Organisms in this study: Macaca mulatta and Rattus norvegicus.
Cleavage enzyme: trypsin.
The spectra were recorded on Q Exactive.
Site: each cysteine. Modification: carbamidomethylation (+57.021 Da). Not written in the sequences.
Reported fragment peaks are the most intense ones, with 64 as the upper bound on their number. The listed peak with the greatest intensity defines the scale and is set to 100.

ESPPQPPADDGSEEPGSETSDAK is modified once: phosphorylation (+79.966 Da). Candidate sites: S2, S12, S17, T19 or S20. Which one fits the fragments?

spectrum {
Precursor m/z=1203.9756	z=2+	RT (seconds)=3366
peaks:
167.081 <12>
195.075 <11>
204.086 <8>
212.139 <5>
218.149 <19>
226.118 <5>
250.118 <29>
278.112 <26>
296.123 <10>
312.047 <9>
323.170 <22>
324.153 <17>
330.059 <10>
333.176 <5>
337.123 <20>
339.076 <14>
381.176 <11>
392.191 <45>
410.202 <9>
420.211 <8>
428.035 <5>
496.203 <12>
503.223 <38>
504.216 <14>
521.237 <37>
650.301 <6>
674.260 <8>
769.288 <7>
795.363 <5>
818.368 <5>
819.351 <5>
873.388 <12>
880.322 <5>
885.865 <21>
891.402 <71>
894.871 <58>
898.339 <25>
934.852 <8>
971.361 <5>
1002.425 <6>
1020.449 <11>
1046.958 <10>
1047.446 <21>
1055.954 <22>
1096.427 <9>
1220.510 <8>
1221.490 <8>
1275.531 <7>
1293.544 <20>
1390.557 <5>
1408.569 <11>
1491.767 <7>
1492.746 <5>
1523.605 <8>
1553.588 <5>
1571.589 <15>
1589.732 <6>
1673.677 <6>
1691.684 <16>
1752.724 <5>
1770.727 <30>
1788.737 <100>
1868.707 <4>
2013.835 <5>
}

Agreement with y18^2 at 894.871, y21^2 at 1055.954 and y13 at 1293.544 is found for S2 but not for S12. ion(s): y9 at 891.402, y18^2 at 894.871 and y21^2 at 1055.954 | fits: S2 | does not fit: S17. S2 fits y9 at 891.402, y18^2 at 894.871 and y21^2 at 1055.954; the alternative, T19, fails to. The modification is placed on S2, which gives ES(+79.97)PPQPPADDGSEEPGSETSDAK.

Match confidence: secure, 99%
Interpreted peaks:
ion	m/z
y2	218.149
y3	333.176
y4	420.211
y6	650.301
y9	891.402
y10	1020.449
y13	1293.544
y14	1408.569
y15	1523.605
y17	1691.684
y18	1788.737
y18^2	894.871
y20	2013.835
y21^2	1055.954
y9-H2O	873.388
y10-H2O	1002.425
y13-H2O	1275.531
y14-H2O	1390.557
y17-H2O	1673.677
y18-H2O	1770.727
y18-H2O^2	885.865
y21-H2O^2	1046.958
y21-NH3^2	1047.446
b3-H3PO4	296.123
b5-H3PO4	521.237
PQ internal	226.118
PPQ internal	323.170
PPAD internal	381.176
PPADD internal	496.203